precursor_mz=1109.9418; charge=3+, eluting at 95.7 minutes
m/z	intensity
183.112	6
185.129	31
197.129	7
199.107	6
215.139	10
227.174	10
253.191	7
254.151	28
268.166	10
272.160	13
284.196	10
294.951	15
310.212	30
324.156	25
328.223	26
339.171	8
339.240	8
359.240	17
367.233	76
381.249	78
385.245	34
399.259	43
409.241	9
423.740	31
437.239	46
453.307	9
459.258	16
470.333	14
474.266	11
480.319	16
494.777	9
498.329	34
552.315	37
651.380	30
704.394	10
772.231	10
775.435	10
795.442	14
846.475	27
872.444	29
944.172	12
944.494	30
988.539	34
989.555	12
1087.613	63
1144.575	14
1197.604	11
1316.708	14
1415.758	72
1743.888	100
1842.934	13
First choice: LAVTLPPELPVAAAAAVPTASATAWYALHDLAR
How sure: high
Alternatives: none found
Mods: none
Molecular formula: C154H243N39O43
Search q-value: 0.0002
Protein: Mycolipanoate synthase (msl3, A0A089QRB9)
Residues: 1503-1535
Protein's organism: Mycobacterium tuberculosis
Precursor neutral mass: 3326.804 Da
Peak assignments: 185.129 [b2] | 197.129 [PV internal] | 199.107 [PT internal] | 215.139 [TL internal] | 254.151 [AVT-H2O internal] | 268.166 [PVA internal] | 272.160 [AVT internal] | 284.196 [b3] | 310.212 [LPV internal] | 324.156 [PPE internal] | 359.240 [y3] | 367.233 [b4-H2O] | 381.249 [LPVA internal] | 385.245 [b4] | 409.241 [TLPP internal] | 437.239 [LPPE internal] | 470.333 [a5] | 474.266 [y4] | 480.319 [b5-H2O] | 498.329 [b5] | 795.442 [y7] | 872.444 [y16 2+] | 1144.575 [y9] | 1197.604 [y24 2+] | 1415.758 [y28 2+] | 1743.888 [y16] | 1842.934 [y17]

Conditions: The analysed material came from Mycobacterium tuberculosis TBR27. Membrane fractions pelleted, SDS-PAGE short run, in-gel trypsin digestion; nanoLC on C18 column, 150 min gradient, Q Exactive DDA, HCD. Experimental condition: material: inner membrane domain fraction; medium: Middlebrook 7H9 with OADC. Protein cleavage by trypsin. The instrument in this experiment was Q Exactive.